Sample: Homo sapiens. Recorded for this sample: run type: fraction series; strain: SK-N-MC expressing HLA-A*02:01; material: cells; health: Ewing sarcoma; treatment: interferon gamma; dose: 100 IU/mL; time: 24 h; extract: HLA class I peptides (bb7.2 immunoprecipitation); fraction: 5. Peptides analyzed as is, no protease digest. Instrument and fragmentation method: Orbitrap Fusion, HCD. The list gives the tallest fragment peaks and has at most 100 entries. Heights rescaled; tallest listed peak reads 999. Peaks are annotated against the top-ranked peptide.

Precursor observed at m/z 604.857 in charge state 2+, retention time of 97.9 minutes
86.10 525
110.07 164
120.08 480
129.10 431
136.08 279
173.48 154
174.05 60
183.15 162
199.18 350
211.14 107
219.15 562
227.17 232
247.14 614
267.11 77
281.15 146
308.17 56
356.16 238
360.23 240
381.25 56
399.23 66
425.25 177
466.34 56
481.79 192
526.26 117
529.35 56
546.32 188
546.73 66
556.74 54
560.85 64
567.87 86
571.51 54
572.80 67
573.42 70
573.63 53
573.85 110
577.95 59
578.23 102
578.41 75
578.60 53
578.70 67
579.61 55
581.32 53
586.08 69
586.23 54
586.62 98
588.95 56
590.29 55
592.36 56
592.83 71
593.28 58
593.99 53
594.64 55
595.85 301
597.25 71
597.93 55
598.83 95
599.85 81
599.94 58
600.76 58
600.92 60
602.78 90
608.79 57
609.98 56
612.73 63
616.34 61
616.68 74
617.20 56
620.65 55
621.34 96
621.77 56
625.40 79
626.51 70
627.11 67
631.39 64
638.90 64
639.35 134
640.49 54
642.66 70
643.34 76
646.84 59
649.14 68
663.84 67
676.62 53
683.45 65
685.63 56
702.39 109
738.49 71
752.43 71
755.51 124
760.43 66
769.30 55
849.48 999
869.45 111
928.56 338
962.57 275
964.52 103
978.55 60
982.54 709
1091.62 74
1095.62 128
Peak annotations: y3 +HEA at 356.16, y5 +GL at 526.26, y6 +L at 639.35, y7 +L at 752.43, y8 +P at 849.48, y8++ at 425.25, y9 +L at 962.57, y9++ at 481.79, b2 +FV at 247.14, b3 +L at 360.23, b6 +PLL at 683.45, y6-H2O at 621.34, a2 at 219.15, p-H2O++ at 595.85, internal-GLH at 308.17, internal-PLLG at 381.25, internal-PLLGLH at 631.39, imm. L/I at 86.10, imm. H at 110.07, imm. F at 120.08
Peptide matches:
* FVLPLLGLHEA 99%
Molecular formula: C59H93N13O14
Calculated monoisotopic mass: 1207.6965 Da
Bonds covered: 6 of 10
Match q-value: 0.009
From protein: Transmembrane protein 33 (TMEM33, P57088)
Species: Homo sapiens
Observed mass: 1207.699 Da
Residues whose order the peaks leave open: F1-V2, G7-L8, H9-A11